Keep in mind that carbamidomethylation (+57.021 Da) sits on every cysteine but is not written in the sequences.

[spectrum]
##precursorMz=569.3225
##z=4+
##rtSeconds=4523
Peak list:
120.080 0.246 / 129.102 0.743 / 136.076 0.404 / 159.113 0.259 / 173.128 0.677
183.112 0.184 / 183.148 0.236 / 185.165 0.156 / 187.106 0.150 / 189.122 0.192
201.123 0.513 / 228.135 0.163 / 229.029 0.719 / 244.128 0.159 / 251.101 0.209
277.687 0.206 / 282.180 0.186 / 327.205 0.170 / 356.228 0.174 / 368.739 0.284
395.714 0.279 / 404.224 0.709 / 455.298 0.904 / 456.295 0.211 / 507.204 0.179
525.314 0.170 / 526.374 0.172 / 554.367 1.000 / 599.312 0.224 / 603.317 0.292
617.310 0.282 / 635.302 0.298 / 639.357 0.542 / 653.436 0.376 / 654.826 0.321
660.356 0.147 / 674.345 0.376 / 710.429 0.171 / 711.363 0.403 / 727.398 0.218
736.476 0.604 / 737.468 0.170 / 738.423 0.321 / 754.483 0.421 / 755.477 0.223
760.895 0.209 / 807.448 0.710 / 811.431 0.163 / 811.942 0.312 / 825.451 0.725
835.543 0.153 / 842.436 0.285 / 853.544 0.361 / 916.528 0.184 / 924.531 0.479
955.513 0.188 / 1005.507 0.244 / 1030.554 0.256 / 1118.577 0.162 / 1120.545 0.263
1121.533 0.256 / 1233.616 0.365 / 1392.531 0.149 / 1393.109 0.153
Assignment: KVQVVVTVLDYDKIGKNDAIG
Estimated probability: 99%
Chemical formula: C102H172N26O32 | Theoretical neutral mass: 2273.2631 Da | Matched intensity: 36% | Source protein: Synaptotagmin-1 (SYT1, P21579) | Residues: 355-375 | Taxon: Homo sapiens | Measured neutral mass: 2273.261 Da | Stretches of unproven order: K1-Q3, D10-Y11, D12-I14, G15-A19, I20-G21
Fragment ions:
| m/z | ion |
|---|---|
| 189.122 | y2 |
| 674.345 | y7 |
| 1030.554 | y10 |
| 654.826 | y12^2 |
| 711.363 | y13^2 |
| 760.895 | y14^2 |
| 811.431 | y15^2 |
| 356.228 | b3 |
| 455.298 | b4 |
| 554.367 | b5 |
| 277.687 | b5^2 |
| 653.436 | b6 |
| 754.483 | b7 |
| 853.544 | b8 |
| 599.312 | y6-H2O |
| 736.476 | b7-H2O |
| 368.739 | b7-H2O^2 |
| 835.543 | b8-H2O |
| 526.374 | a5 |
| 327.205 | int VQV |
| 136.076 | immonium Y |

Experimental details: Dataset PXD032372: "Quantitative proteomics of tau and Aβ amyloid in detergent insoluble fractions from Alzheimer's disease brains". Organism of origin: Homo sapiens. The sample: material: frontal cortex; clinical group: Alzheimer's disease. Protein digestion was performed with Lys-N. Fragmentation: HCD; instrument: Orbitrap Eclipse.